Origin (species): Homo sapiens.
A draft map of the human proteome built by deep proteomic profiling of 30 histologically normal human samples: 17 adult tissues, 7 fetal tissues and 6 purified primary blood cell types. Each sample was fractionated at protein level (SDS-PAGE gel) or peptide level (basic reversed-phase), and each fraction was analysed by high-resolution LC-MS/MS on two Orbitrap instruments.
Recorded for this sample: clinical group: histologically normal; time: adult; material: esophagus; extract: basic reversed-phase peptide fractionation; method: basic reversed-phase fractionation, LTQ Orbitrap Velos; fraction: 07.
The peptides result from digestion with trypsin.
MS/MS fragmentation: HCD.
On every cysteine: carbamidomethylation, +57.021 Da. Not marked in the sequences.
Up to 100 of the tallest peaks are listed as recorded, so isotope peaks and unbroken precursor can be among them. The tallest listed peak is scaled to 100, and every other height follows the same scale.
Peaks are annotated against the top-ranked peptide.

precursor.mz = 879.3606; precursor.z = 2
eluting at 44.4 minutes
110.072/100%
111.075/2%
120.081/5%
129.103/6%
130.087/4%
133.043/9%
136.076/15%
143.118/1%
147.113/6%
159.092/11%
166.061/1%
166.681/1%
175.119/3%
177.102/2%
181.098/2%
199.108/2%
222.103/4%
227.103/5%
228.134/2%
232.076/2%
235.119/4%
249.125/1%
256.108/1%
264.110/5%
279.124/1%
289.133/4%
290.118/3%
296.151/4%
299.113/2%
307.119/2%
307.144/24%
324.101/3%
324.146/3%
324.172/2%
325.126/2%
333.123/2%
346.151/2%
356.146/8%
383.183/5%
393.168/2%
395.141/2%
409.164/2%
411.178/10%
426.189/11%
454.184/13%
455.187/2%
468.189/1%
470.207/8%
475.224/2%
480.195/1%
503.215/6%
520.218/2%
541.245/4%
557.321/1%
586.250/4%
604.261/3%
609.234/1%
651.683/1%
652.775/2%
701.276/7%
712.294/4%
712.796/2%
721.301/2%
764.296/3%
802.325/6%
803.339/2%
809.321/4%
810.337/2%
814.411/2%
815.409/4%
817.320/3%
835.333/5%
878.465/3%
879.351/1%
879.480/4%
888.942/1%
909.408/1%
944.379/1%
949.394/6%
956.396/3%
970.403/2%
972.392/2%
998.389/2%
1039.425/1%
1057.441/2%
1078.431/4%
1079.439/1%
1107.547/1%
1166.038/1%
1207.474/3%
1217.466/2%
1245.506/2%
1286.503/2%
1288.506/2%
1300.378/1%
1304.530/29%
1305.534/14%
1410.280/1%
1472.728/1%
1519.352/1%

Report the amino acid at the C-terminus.
Lysine, i.e. K.

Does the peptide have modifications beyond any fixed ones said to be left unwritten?
Yes, it bears carbamylation on the N-terminus.

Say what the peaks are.
147.113 [y1]; 307.144 [y2]; 470.207 [y3]; 541.245 [y4]; 701.276 [y5]; 802.325 [y6]; 949.394 [y7]; 1078.431 [y8]; 1207.474 [y9]; 1304.530 [y10]; 652.775 [y10++]; 721.301 [y11++]; 454.184 [b3]; 809.321 [b6]; 956.396 [b7]; 1057.441 [b8]; 1217.466 [b9]; 609.234 [b9++]; 1288.506 [b10]; 129.103 [y1-H2O]; 130.087 [y1-NH3]; 290.118 [y2-NH3]; 712.294 [y11-H2O++]; 299.113 [b2-H2O]; 1039.425 [b8-H2O]; 520.218 [b8-H2O++]; 289.133 [a2]; 426.189 [a3]; 879.351 [prec++]; 199.108 [int. PE-CO]; 227.103 [int. PE]; 232.076 [int. CA]; 235.119 [int. HP]; 249.125 [int. FT]; 296.151 [int. WH-CO]; 324.101 [int. YC]; 324.146 [int. WH]; 333.123 [int. TCA]; 356.146 [int. PEE]; 395.141 [int. CAY]; 480.195 [int. FTCA]; 503.215 [int. PEEF]; 604.261 [int. PEEFT]; 764.296 [int. PEEFTC]; 110.072 [H immonium]; 120.081 [F immonium]; 133.043 [C(cam) immonium]; 136.076 [Y immonium]; 159.092 [W immonium]; 111.075 [H immonium M+1]; 455.187 [b3 M+1]; 712.796 [y11-H2O++ M+1]; 1079.439 [y8 M+1]; 1305.534 [y10 M+1]

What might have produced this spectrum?
[+43.0058]-SWHPEEFTCAYCK (0.99)

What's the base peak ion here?
m/z 110.072 is H immonium: the immonium ion of histidine.

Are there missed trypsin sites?
No site was missed.